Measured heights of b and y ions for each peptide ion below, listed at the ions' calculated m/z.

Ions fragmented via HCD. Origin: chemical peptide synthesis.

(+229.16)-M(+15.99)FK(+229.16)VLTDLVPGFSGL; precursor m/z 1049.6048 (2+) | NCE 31
1521.911 34 (b9); 1422.843 13 (b8); 1309.759 7 (b7);
1194.732 2 (b6); 1093.684 3 (b5); 984.057 1 (b14++);
980.600 3 (b4); 955.547 3 (b13++); 912.031 4 (b12++);
881.532 2 (b3); 838.497 6 (b11++); 809.986 2 (b10++);
761.459 73 (b9++); 711.925 41 (b8++); 676.366 4 (y7);
655.383 28 (b7++); 577.298 100 (y6); 480.245 1 (y5);
423.224 2 (y4); 276.155 2 (y3)

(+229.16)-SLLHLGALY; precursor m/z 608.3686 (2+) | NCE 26
921.572 3 (b7); 850.535 2 (b6); 793.513 6 (b5);
680.429 15 (b4); 673.367 2 (y6); 543.370 9 (b3);
536.308 3 (y5); 517.832 54 (b8++); 461.290 100 (b7++);
425.771 30 (b6++); 423.224 1 (y4); 397.260 9 (b5++);
340.718 15 (b4++); 295.165 4 (y2); 182.081 1 (y1)

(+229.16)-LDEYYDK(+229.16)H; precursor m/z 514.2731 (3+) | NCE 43
1028.477 16 (b6); 954.488 1 (y5); 913.450 4 (b5);
791.425 7 (y4); 750.387 23 (b4); 693.371 2 (b7++);
628.362 15 (y3); 587.324 97 (b3); 513.335 26 (y2);
458.281 100 (b2); 396.216 2 (y4++); 343.254 15 (b1);
314.684 4 (y3++); 257.171 8 (y2++); 156.077 65 (y1)

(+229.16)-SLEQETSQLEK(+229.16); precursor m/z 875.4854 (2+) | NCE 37
1433.769 7 (y10); 1374.695 17 (b10); 1320.684 12 (y9);
1245.652 15 (b9); 1191.642 22 (y8); 1132.568 39 (b8);
1063.583 21 (y7); 1004.510 25 (b7); 934.541 40 (y6);
917.478 33 (b6); 833.493 37 (y5); 816.430 70 (b5);
746.461 17 (y4); 687.387 53 (b4); 618.402 44 (y3);
559.329 91 (b3); 505.318 49 (y2); 430.286 45 (b2);
376.276 100 (y1); 317.202 87 (b1)

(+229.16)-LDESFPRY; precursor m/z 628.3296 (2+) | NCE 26
913.405 40 (y7); 821.424 90 (b5); 798.378 100 (y6);
674.356 27 (b4); 669.336 58 (y5); 587.324 54 (b3);
537.793 67 (b7++); 458.281 86 (b2); 435.235 16 (y3);
343.254 20 (b1)

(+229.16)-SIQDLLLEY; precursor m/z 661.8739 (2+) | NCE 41
899.540 16 (b6); 786.456 45 (b5); 673.372 100 (b4);
558.345 6 (b3); 430.286 9 (b2); 317.202 5 (b1);
182.081 8 (y1)

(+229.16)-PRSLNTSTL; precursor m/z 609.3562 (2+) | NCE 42
985.563 18 (b7); 898.531 20 (b6); 797.483 51 (b5);
683.440 23 (b4); 570.356 13 (b3); 543.809 25 (b8++);
493.285 73 (b7++); 483.324 15 (b2); 449.769 82 (b6++);
399.245 77 (b5++); 342.224 14 (b4++); 320.182 5 (y3);
233.150 100 (y2); 132.102 62 (y1)

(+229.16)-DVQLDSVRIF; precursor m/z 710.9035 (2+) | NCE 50
1076.610 2 (y9); 887.467 4 (b6); 800.435 23 (b5);
685.408 8 (b4); 621.372 13 (y5); 572.324 48 (b3);
534.340 2 (y4); 444.266 32 (b2); 435.271 4 (y3);
345.197 100 (b1); 279.170 2 (y2); 166.086 5 (y1)

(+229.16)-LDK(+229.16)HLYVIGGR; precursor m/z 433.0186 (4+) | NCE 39
777.462 1 (y7); 664.378 16 (y6); 614.876 4 (b6++);
533.345 15 (b5++); 501.314 28 (y5); 476.803 100 (b4++);
458.281 23 (b2); 410.253 1 (b6+++); 408.273 67 (b3++);
402.246 33 (y4); 355.899 3 (b5+++); 343.254 4 (b1);
318.204 12 (b4+++); 289.162 22 (y3); 232.140 2 (y2);
175.119 16 (y1)